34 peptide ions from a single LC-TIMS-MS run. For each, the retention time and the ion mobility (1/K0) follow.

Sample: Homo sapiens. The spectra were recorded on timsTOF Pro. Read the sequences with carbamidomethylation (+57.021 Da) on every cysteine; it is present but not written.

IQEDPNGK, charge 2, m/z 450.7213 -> 1/K0 0.778, RT 4.8 min
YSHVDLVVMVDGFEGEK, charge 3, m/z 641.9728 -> 1/K0 0.865, RT 74.0 min
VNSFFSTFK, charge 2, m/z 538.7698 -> 1/K0 0.872, RT 59.5 min
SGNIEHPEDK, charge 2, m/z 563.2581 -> 1/K0 0.863, RT 4.2 min
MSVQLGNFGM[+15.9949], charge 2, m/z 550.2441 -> 1/K0 0.857, RT 65.9 min
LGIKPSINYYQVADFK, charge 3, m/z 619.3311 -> 1/K0 0.861, RT 66.0 min
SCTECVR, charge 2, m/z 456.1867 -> 1/K0 0.788, RT 2.3 min
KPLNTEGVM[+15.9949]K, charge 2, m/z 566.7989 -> 1/K0 0.894, RT 14.3 min
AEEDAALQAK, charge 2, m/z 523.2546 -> 1/K0 0.862, RT 15.7 min
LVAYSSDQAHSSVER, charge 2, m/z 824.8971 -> 1/K0 1.062, RT 27.2 min
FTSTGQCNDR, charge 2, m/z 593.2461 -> 1/K0 0.880, RT 11.7 min
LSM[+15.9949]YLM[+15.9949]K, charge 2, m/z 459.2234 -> 1/K0 0.808, RT 27.4 min
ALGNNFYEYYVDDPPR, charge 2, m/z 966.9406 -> 1/K0 1.168, RT 67.9 min
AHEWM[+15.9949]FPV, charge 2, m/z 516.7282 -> 1/K0 0.835, RT 62.3 min
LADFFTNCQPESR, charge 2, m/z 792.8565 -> 1/K0 1.030, RT 54.9 min
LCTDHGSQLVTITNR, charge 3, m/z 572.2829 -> 1/K0 0.805, RT 39.0 min
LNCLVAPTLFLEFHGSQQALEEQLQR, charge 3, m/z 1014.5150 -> 1/K0 1.074, RT 95.0 min
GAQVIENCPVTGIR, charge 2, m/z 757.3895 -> 1/K0 1.020, RT 45.6 min
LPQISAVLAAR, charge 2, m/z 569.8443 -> 1/K0 0.898, RT 65.2 min
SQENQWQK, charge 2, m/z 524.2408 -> 1/K0 0.852, RT 12.6 min
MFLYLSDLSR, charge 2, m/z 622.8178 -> 1/K0 0.952, RT 76.6 min
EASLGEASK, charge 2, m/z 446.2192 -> 1/K0 0.797, RT 13.1 min
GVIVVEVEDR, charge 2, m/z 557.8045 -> 1/K0 0.915, RT 47.4 min
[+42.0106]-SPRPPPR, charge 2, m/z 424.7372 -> 1/K0 0.766, RT 14.2 min
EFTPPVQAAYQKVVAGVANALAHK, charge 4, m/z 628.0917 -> 1/K0 0.920, RT 92.4 min
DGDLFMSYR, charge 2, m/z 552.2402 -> 1/K0 0.887, RT 57.9 min
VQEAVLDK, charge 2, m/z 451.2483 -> 1/K0 0.790, RT 24.5 min
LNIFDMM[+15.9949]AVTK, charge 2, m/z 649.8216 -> 1/K0 0.938, RT 71.8 min
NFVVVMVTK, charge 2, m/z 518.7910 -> 1/K0 0.875, RT 57.2 min
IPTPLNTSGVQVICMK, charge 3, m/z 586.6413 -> 1/K0 0.855, RT 70.6 min
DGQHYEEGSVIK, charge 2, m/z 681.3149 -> 1/K0 0.988, RT 26.7 min
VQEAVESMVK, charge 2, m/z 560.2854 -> 1/K0 0.872, RT 35.7 min
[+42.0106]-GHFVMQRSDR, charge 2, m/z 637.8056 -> 1/K0 0.950, RT 30.2 min
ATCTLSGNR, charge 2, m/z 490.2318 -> 1/K0 0.825, RT 10.1 min